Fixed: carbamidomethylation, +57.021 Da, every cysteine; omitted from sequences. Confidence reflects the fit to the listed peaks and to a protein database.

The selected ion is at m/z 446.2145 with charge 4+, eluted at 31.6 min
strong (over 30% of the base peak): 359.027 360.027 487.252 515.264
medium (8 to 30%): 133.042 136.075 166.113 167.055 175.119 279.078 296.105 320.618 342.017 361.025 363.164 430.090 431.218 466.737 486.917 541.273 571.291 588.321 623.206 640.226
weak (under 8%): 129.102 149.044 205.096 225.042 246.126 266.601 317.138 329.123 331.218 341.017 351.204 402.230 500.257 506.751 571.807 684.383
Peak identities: y1 (175.12), y2 (331.22), y2++ (166.11), y5 (588.32), y6++ (351.20), y7++ (431.22), y8++ (466.74), y9++ (515.26), y10++ (571.81), y12+++ (486.92), y13+++ (541.27), b4 (640.23), b4++ (320.62), y4-NH3 (500.26), y5-NH3 (571.29), y6-NH3 (684.38), y9-NH3++ (506.75), b4-NH3 (623.21), a1 (133.04), a2 (296.11), CR internal (317.14), imm. Y (136.08), y12+++ iso1 (487.25)
Leading candidate: CYCRIPACIAGERR
Confidence: 0.99
Formula: C72H120N26O21S3
Calculated monoisotopic mass: 1780.8283 Da
Mass error: +0.3 ppm
Share of listed intensity explained: 54%
Cleavages seen: 10 of 13

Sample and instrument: The material is from Homo sapiens. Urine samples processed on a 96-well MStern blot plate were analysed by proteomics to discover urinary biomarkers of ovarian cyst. Sample details: material: urine; method: MStern blot, Q Exactive, 75 min gradient, DDA. The peptide ions were fragmented by HCD.